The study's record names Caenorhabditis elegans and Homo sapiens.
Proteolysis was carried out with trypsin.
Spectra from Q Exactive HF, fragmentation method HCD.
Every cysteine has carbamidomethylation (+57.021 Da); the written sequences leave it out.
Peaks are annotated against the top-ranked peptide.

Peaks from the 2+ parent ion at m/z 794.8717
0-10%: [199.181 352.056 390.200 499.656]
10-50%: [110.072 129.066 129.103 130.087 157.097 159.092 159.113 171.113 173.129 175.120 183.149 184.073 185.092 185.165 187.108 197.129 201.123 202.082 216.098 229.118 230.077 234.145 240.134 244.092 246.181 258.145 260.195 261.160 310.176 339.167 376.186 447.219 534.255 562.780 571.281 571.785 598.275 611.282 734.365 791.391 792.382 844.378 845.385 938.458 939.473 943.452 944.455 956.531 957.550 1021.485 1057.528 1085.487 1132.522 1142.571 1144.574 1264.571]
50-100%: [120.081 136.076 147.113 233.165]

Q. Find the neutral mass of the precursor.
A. Neutral mass: 1587.729 Da; formula: (m/z − 1.00728) × 2.

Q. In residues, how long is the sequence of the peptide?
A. 14 residues.

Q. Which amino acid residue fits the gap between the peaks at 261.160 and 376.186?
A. Spacing 115.026 -> aspartate (D), residue mass 115.027.

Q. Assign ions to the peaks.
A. 147.113 y1 +K | 390.200 y3 +NE | 447.219 y4 +G | 534.255 y5 +S | 734.365 y7 +SL | 791.391 y8 +G | 938.458 y9 +F | 1085.487 y10 +M(ox) | 261.160 b2 +LF | 376.186 b3 +D | 129.103 y1-H2O | 130.087 y1-NH3 | 258.145 y2-H2O | 598.275 y11-H2O(2+) | 233.165 a2 | 120.081 immonium F

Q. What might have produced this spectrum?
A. LFDQM(ox)FGSLSGNEK (99%)